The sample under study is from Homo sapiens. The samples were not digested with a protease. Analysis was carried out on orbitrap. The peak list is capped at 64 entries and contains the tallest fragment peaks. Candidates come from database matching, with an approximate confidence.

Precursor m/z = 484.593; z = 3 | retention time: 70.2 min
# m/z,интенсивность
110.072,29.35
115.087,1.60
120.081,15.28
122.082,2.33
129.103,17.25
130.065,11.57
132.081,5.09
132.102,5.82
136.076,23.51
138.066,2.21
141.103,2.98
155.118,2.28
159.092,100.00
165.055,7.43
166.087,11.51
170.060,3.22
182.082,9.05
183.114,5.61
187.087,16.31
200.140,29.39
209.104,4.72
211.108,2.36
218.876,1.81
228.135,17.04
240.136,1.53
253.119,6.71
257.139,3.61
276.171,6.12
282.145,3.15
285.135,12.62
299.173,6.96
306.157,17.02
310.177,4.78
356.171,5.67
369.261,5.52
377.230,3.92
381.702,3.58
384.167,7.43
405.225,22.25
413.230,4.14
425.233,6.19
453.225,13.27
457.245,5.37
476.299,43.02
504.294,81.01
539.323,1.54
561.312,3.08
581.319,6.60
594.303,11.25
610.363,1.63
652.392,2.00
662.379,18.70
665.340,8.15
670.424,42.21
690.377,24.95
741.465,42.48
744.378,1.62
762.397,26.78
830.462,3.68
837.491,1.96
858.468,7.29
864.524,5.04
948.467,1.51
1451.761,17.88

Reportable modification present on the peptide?
Nope.

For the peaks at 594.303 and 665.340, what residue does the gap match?
The gap equals 71.037 and corresponds to alanine (A), which has a residue mass of 71.037.

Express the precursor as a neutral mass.
1450.757 Da [(m/z − 1.00728) × 3].

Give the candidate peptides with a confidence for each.
RTFVWPAHFKY [0.99]

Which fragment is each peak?
| m/z | ion |
|---|---|
| 110.072 | immonium H |
| 120.081 | immonium F |
| 136.076 | immonium Y |
| 159.092 | immonium W |
| 182.082 | y1 |
| 209.104 | int. AH |
| 257.139 | int. HF-CO |
| 276.171 | int. FK |
| 285.135 | int. HF |
| 306.157 | int. PAH |
| 310.177 | y2 |
| 356.171 | int. AHF |
| 377.230 | a3 |
| 381.702 | y6^2+ |
| 405.225 | b3 |
| 413.230 | int. HFK |
| 453.225 | int. PAHF |
| 457.245 | y3 |
| 476.299 | a4 |
| 504.294 | b4 |
| 581.319 | int. PAHFK |
| 594.303 | y4 |
| 662.379 | a5 |
| 665.340 | y5 |
| 690.377 | b5 |
| 762.397 | y6 |
| 858.468 | b7 |
| 948.467 | y7 |
| 1451.761 | prec |

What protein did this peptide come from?
Zinc finger protein 410 (ZNF410, Q86VK4), residues 228 to 238.

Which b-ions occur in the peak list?
b3, b4, b5 and b7.